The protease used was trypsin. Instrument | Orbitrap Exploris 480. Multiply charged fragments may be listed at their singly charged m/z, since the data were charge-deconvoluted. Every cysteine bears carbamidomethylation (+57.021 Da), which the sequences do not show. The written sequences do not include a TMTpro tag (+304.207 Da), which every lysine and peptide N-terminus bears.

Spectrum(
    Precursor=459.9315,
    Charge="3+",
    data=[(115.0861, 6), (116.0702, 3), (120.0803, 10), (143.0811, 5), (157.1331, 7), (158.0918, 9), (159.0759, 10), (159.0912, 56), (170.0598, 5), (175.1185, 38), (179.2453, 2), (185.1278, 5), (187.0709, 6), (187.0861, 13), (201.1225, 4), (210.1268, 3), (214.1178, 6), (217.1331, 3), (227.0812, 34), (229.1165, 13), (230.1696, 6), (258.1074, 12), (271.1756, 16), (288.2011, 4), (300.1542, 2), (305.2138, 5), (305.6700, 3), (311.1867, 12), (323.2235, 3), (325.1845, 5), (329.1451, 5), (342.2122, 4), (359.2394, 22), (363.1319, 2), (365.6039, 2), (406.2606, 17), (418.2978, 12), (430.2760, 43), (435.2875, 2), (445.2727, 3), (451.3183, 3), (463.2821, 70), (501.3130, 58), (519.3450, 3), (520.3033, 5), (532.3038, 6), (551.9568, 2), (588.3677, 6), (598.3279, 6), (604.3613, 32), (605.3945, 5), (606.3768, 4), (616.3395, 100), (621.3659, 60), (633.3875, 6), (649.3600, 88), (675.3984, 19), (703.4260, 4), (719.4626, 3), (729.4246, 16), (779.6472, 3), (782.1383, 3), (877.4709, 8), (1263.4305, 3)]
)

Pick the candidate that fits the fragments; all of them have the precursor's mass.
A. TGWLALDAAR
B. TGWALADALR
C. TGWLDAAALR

The answer is C. A count of matched b and y ions gives 6 for A, 7 for B and 11 for C.

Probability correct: 0.99
Explained peaks: 616.3395 y6, 649.3600 b3, 463.2821 b2, 621.3659 a3, 501.3130 y5, 159.0912 Imm-W, 430.2760 y4, 175.1185 y1, 359.2394 y3, 406.2606 b1, 729.4246 y7, 271.1756 y2-NH3, 229.1165 internal LD, 258.1074 internal DAA, 159.0759 internal DA-CO, 158.0918 y1-NH3, 877.4709 b5, 157.1331 internal AL-CO, 187.0709 internal DA, 115.0861 internal AA-CO, 598.3279 y6-H2O, 214.1178 internal AAA, 305.2138 intact tag, 329.1451 internal DAAA, 185.1278 internal AL, 143.0811 internal AA, 201.1225 internal LD-CO, 342.2122 y3-NH3, 288.2011 y2, 445.2727 b2-H2O, 435.2875 a2, 300.1542 internal LDA